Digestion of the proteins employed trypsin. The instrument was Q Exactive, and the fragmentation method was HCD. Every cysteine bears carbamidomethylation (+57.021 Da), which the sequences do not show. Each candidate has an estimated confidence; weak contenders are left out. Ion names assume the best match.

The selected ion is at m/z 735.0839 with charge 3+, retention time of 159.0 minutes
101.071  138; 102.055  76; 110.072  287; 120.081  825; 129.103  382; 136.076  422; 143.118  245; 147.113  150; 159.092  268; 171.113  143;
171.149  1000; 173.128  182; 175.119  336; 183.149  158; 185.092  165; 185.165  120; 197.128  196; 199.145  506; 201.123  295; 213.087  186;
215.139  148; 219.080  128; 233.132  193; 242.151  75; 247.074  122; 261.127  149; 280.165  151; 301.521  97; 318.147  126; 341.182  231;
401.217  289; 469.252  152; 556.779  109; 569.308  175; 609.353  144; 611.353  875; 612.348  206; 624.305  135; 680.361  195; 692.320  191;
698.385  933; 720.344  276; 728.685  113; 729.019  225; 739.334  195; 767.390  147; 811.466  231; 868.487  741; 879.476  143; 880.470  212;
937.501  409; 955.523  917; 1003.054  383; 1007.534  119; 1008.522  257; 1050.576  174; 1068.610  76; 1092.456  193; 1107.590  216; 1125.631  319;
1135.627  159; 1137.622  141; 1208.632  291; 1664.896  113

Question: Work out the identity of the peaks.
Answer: {"a2": 171.149, "y6": 698.385, "y9": 955.523, "y5": 611.353, "y8": 868.487, "b2": 199.145, "y9-H2O": 937.501, "y19++": 1003.054, "y1": 175.119, "y11": 1125.631, "internal LS": 201.123, "y3": 401.217, "internal IG-CO": 143.118, "y7": 811.466, "y6-NH3++": 341.182, "internal VP": 197.128, "internal PDKPEL": 680.361, "internal PD": 213.087, "internal LS-CO": 173.128, "internal SP": 185.092, "b11": 1135.627, "internal IG": 171.113, "Imm-E": 102.055, "y10": 1068.610}

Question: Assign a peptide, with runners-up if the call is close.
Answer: VVPDKPELSIGISGISPLPER
Posterior probability: 0.99
Alternatives: -

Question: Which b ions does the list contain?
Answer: b2 and b11.

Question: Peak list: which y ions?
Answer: y1, y3, y5, y6, y7, y8, y9, y10, y11 and y19.

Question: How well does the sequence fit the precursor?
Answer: Computed m/z 735.0826, giving +1.8 ppm error.